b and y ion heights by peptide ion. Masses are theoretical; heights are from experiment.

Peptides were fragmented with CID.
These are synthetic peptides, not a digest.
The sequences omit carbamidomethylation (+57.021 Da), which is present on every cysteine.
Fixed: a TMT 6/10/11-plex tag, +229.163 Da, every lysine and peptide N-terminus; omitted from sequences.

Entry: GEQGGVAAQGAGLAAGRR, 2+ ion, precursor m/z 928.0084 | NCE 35
388.242	0.049 "y3"
416.234	0.171 "b2"
530.316	0.049 "y5"
544.293	0.146 "b3"
549.810	0.024 "y12^2"
601.314	0.073 "b4"
627.855	0.049 "y14^2"
656.366	0.073 "y15^2"
658.336	0.122 "b5"
700.421	0.073 "y7"
720.395	0.732 "y16^2"
757.404	0.219 "b6"
771.458	0.049 "y8"
784.916	0.073 "y17^2"
828.480	0.317 "y9"
840.953	0.951 "b17^2"
899.478	0.293 "b8"
956.538	0.049 "y10"
1027.576	0.244 "y11"
1084.558	0.073 "b10"
1098.613	0.049 "y12"
1155.596	0.122 "b11"
1197.681	0.024 "y13"
1212.617	0.024 "b12"
1311.724	0.098 "y15"
1325.701	0.098 "b13"
1396.738	0.098 "b14"
1439.783	0.098 "y16"
1467.775	0.098 "b15"
1524.797	0.049 "b16"
1680.898	1.000 "b17"

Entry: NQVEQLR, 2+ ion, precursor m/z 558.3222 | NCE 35
175.119	0.170 "y1"
288.203	0.050 "y2"
344.213	0.170 "b1"
416.262	0.570 "y3"
472.272	0.450 "b2"
545.304	0.150 "y4"
571.340	0.460 "b3"
644.373	0.210 "y5"
700.383	1.000 "b4"
772.431	0.210 "y6"
828.441	0.770 "b5"
941.525	0.460 "b6"

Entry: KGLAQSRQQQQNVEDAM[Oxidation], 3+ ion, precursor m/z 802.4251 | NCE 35
352.117	0.029 "y3"
414.789	0.029 "b4^2"
478.818	0.029 "b5^2"
481.160	0.029 "y4"
580.228	0.029 "y5"
600.385	0.114 "b7^2"
664.414	0.086 "b8^2"
694.271	0.029 "y6"
725.323	0.029 "y12^2"
728.443	0.257 "b9^2"
757.534	0.029 "b3"
792.473	0.171 "b10^2"
856.502	0.486 "b11^2"
913.523	0.429 "b12^2"
963.058	0.628 "b13^2"
1027.579	1.000 "b14^2"
1085.092	0.943 "b15^2"
1120.611	0.857 "b16^2"

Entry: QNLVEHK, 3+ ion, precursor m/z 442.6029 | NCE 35
257.171	0.711 "y2^2"
321.692	0.231 "y3^2"
358.229	0.077 "b1"
371.226	0.135 "y4^2"
376.276	0.904 "y1"
427.768	0.250 "y5^2"
472.272	0.577 "b2"
475.766	0.404 "b6^2"
484.790	0.289 "y6^2"
513.335	0.808 "y2"
585.356	1.000 "b3"
642.377	0.635 "y3"
684.424	0.519 "b4"
741.446	0.077 "y4"
813.467	0.481 "b5"

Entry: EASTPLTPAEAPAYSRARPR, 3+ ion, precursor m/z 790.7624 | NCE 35
272.172	0.177 "y2"
359.213	0.235 "b1"
430.250	0.177 "b2"
499.310	0.118 "y4"
517.282	0.177 "b3"
537.302	0.118 "y9^2"
572.820	1.000 "y10^2"
618.330	0.471 "b4"
721.387	0.235 "y13^2"
742.443	0.412 "y6"
771.910	0.353 "y14^2"
828.466	0.235 "b6"
876.979	0.765 "y16^2"
927.503	0.294 "y17^2"
929.514	0.529 "b7"
936.489	0.235 "b16^2"
971.019	0.412 "y18^2"
972.007	0.118 "b17^2"
976.544	0.118 "y8"
1006.537	0.647 "y19^2"
1050.058	0.471 "b18^2"
1097.604	0.177 "b9"
1098.584	0.529 "b19^2"
1226.647	0.647 "b10"
1297.684	0.118 "b11"

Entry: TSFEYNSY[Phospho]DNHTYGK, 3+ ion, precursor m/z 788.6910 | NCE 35
331.218	0.080 "b1"
349.208	0.010 "y4^2"
376.276	0.250 "y1"
418.250	0.120 "b2"
433.297	0.430 "y2"
474.759	0.140 "y6^2"
532.272	0.040 "y7^2"
565.318	0.060 "b3"
596.361	1.000 "y3"
653.787	0.050 "y8^2"
694.361	0.320 "b4"
697.408	0.940 "y4"
754.324	0.130 "y10^2"
834.467	0.530 "y5"
835.856	0.240 "y11^2"
857.424	0.140 "b5"
884.856	0.430 "b12^2"
900.377	0.040 "y12^2"
948.510	0.060 "y6"
966.388	0.100 "b13^2"
971.467	0.160 "b6"
973.912	0.070 "y13^2"
994.899	0.080 "b14^2"
1017.428	0.050 "y14^2"
1058.499	0.120 "b7"
1063.537	0.040 "y7"
1301.529	0.030 "b8"
1416.556	0.210 "b9"
1530.599	0.140 "b10"

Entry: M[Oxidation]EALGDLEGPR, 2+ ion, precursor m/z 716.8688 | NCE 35
329.193	0.370 "y3"
377.206	0.030 "b1"
458.236	0.010 "y4"
506.248	0.070 "b2"
571.320	1.000 "y5"
577.285	0.040 "b3"
690.369	0.060 "b4"
743.368	0.070 "y7"
747.391	0.010 "b5"
856.452	0.050 "y8"
862.418	0.560 "b6"
927.489	0.150 "y9"
975.502	0.040 "b7"
1056.532	0.080 "y10"
1104.544	0.290 "b8"
1161.566	0.030 "b9"
1258.619	0.010 "b10"

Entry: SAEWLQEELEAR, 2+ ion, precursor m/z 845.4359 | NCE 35
246.156	0.250 "y2"
317.202	0.210 "b1"
375.199	0.030 "y3"
388.239	0.290 "b2"
488.283	0.420 "y4"
517.282	1.000 "b3"
587.299	0.010 "y9^2"
617.325	0.520 "y5"
687.338	0.020 "y11^2"
703.361	0.840 "b4"
746.368	0.240 "y6"
816.445	0.990 "b5"
874.427	0.370 "y7"
944.504	0.640 "b6"
987.511	0.550 "y8"
1073.547	0.630 "b7"
1173.590	0.970 "y9"
1202.589	0.830 "b8"
1302.632	0.320 "y10"
1315.673	0.290 "b9"
1373.670	0.350 "y11"
1444.716	0.730 "b10"
1515.753	0.190 "b11"

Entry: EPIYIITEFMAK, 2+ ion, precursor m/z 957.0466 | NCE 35
359.213	0.480 "b1"
376.276	0.380 "y1"
447.313	0.190 "y2"
456.266	0.070 "b2"
569.350	0.180 "b3"
578.353	0.140 "y3"
591.344	0.070 "y8^2"
672.875	0.010 "y9^2"
725.422	0.510 "y4"
729.417	0.020 "y10^2"
732.413	0.280 "b4"
845.497	0.410 "b5"
854.464	0.160 "y5"
1059.629	0.070 "b7"
1068.596	0.480 "y7"
1181.680	0.120 "y8"
1188.671	0.200 "b8"
1335.740	0.110 "b9"
1344.744	0.150 "y9"
1457.828	0.020 "y10"
1466.780	0.110 "b10"
1537.817	0.130 "b11"
1554.880	1.000 "y11"

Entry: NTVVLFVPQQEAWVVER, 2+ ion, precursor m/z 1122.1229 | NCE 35
344.213	0.020 "b1"
403.230	0.020 "y3"
445.261	0.070 "b2"
502.298	0.020 "y4"
544.329	0.170 "b3"
643.398	0.320 "b4"
688.378	0.020 "y5"
756.482	0.350 "b5"
759.415	0.060 "y6"
888.457	0.030 "y7"
903.550	0.520 "b6"
1002.619	0.600 "b7"
1016.516	0.010 "y8"
1099.671	0.030 "b8"
1144.575	0.010 "y9"
1241.627	1.000 "y10"
1340.696	0.240 "y11"
1484.831	0.030 "b11"
1487.764	0.270 "y12"
1555.868	0.010 "b12"
1600.848	0.210 "y13"
1699.917	0.120 "y14"
1741.948	0.020 "b13"
1798.985	0.030 "y15"
1841.016	0.010 "b14"
1900.033	0.020 "y16"

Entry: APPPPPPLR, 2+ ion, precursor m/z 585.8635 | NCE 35
175.119	0.020 "y1"
290.184	0.040 "y5^2"
301.207	0.440 "b1"
338.711	0.140 "y6^2"
387.237	0.100 "y7^2"
398.260	0.050 "b2"
435.763	0.350 "y8^2"
482.309	0.030 "y4"
579.361	0.050 "y5"
676.414	0.130 "y6"
773.467	0.080 "y7"
870.520	1.000 "y8"
996.608	0.030 "b8"

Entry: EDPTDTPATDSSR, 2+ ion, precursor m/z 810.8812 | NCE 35
349.183	0.200 "y3"
359.213	0.110 "b1"
464.210	0.010 "y4"
474.240	0.990 "b2"
475.215	0.130 "y9^2"
565.258	0.010 "y5"
636.295	0.020 "y6"
672.340	0.020 "b4"
733.348	0.100 "y7"
787.367	0.850 "b5"
834.395	0.790 "y8"
888.415	0.090 "b6"
949.422	0.020 "y9"
1056.505	0.030 "b8"
1147.523	1.000 "y11"
1262.550	0.050 "y12"
1272.579	0.210 "b10"
1446.643	0.020 "b12"

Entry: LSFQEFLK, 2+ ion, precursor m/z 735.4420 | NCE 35
343.254	0.410 "b1"
376.276	0.570 "y1"
430.286	0.300 "b2"
489.360	0.310 "y2"
577.355	0.230 "b3"
636.428	0.670 "y3"
705.413	0.340 "b4"
765.471	0.330 "y4"
834.456	0.610 "b5"
893.529	0.360 "y5"
981.524	0.390 "b6"
1040.598	0.360 "y6"
1094.608	0.520 "b7"
1127.630	1.000 "y7"

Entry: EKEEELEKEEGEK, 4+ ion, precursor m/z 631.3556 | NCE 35
188.642	0.010 "y1^2"
359.213	0.173 "b1"
376.276	0.204 "y1"
410.716	0.010 "y5^2"
423.260	0.459 "b3^2"
473.941	0.102 "y8^3"
487.782	0.521 "b4^2"
505.318	0.061 "y2"
552.303	0.602 "b5^2"
562.340	0.592 "y3"
568.333	0.255 "b8^3"
589.345	0.531 "y6^2"
602.984	0.041 "y11^3"
608.845	0.214 "b6^2"
611.347	0.592 "b9^3"
653.866	0.112 "y7^2"
654.361	1.000 "b10^3"
673.366	0.704 "b7^2"
691.382	0.296 "y4"
710.408	0.275 "y8^2"
716.471	0.449 "b2"
722.070	0.633 "y12^3"
774.930	0.500 "y9^2"
820.425	0.153 "y5"
839.451	0.316 "y10^2"
845.513	0.031 "b3"
851.995	0.051 "b8^2"
903.972	0.153 "y11^2"
916.516	0.061 "b9^2"
974.556	0.020 "b4"
981.038	0.112 "b10^2"
1009.548	0.020 "b11^2"
1074.070	0.051 "b12^2"
1103.599	0.112 "b5"
1345.725	0.031 "b7"